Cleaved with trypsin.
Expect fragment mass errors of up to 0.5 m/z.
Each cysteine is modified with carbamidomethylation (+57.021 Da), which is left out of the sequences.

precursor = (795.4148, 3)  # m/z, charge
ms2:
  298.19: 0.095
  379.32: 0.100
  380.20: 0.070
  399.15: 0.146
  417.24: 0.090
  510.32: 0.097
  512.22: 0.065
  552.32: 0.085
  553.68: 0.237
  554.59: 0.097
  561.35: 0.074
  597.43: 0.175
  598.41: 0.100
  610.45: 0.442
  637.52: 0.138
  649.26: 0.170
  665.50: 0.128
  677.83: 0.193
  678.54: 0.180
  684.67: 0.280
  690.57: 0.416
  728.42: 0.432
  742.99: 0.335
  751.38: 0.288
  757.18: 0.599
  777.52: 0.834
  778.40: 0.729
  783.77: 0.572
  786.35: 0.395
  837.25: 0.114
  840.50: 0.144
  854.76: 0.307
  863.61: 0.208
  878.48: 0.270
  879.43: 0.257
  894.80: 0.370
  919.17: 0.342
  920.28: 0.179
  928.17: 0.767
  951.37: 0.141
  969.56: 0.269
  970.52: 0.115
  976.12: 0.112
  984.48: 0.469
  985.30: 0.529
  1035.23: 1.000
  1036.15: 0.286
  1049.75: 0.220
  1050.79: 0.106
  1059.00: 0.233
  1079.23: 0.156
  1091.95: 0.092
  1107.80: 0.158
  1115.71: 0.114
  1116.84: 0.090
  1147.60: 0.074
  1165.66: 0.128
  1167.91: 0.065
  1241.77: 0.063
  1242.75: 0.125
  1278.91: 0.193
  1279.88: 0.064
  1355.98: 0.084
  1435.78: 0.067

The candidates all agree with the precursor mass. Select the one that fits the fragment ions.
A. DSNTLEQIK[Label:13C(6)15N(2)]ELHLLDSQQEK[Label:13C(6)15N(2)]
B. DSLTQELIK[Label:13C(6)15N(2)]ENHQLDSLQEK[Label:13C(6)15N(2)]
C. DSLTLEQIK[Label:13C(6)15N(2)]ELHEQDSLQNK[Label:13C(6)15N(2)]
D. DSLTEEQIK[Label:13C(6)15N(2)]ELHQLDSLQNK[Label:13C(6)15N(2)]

The answer is C, DSLTLEQIK[Label:13C(6)15N(2)]ELHEQDSLQNK[Label:13C(6)15N(2)].

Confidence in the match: 99%
Matched peaks:
298.19  b3-H2O
399.15  b4-H2O
417.24  b4
510.32  y4
512.22  b5-H2O
553.68  y9^2
597.43  y5
610.45  y10^2
690.57  y17^3
728.42  y18^3
742.99  y12^2
757.18  y19^3
837.25  b14^2
840.50  y7
863.61  y14^2
894.80  b15^2
928.17  y15^2
951.37  y8-H2O
969.56  y8
970.52  y8 M+1
984.48  y16^2
1035.23  y17^2
1049.75  b18-H2O^2
1059.00  b18^2
1091.95  y18^2
1115.71  b19^2
1147.60  b10-H2O
1165.66  b10